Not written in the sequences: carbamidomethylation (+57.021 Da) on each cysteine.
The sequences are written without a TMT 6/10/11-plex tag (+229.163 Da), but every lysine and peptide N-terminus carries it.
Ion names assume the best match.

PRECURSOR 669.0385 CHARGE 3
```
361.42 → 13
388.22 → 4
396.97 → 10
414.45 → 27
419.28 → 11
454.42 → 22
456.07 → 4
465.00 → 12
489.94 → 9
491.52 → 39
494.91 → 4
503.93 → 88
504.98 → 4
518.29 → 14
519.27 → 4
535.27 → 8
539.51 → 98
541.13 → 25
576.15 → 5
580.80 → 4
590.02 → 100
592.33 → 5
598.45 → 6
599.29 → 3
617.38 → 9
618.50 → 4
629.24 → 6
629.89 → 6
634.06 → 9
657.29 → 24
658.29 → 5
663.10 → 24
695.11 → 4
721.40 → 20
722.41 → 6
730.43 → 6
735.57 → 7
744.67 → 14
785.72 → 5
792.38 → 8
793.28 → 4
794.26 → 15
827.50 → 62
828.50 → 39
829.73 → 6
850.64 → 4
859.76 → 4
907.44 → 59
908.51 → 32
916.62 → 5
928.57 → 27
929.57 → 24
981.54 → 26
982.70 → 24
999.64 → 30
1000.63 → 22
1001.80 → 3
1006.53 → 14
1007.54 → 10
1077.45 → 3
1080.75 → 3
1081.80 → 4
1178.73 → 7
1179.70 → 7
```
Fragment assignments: y_3 = 419.28, y_4 = 518.29, y_5 = 617.38, y_6 = 730.43, y_7 = 827.50, y_7²⁺ = 414.45, y_8 = 928.57, y_8²⁺ = 465.00, y_9 = 999.64, b_2 = 388.22, b_3 = 535.27, b_4 = 592.33, b_5 = 721.40, b_5²⁺ = 361.42, b_6 = 792.38, b_7 = 907.44, b_7²⁺ = 454.42, b_8 = 1006.53, b_8²⁺ = 503.93, b_9 = 1077.45, b_9²⁺ = 539.51, b_10 = 1178.73, b_10²⁺ = 590.02, b_12²⁺ = 695.11, b_13²⁺ = 744.67, b_14²⁺ = 794.26, y_9-H2O = 981.54, y_9-H2O²⁺ = 491.52, y_11-H2O²⁺ = 598.45, y_12-H2O²⁺ = 634.06, b_10-H2O²⁺ = 580.80, precursor-H2O³⁺ = 663.10, y_4 M+1 = 519.27, y_5 M+1 = 618.50, b_5 M+1 = 722.41, b_6 M+1 = 793.28, y_7 M+1 = 828.50, b_7 M+1 = 908.51, y_9 M+1 = 1000.63, b_8 M+1 = 1007.54
Top hit: SAFGEADVATPLVVMLR, near certain
Modified residues: only the fixed ones
Chemical formula: C87[13C]4H150N21[15N]O26S
Calculated mass: 2004.0917 Da
Share of listed intensity explained: 82%
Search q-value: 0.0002
Protein match: Uncharacterized protein (PAPYR_9225, A0ABQ8UDK3)
Location: 221-237
Order not fixed by the main ion series: S1-A2, M15-R17

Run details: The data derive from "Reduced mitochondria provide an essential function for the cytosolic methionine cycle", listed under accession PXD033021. Material from Paratrimastix pyriformis was analysed. Experimental condition: material: cells; tmt channels: differential centrifugation subcellular fractions (LOPIT). The digest was prepared with trypsin. The peptide ions were fragmented by CID; the mass spectrometer was Orbitrap Fusion. Fragment masses are of low resolution, good to about 0.5 m/z.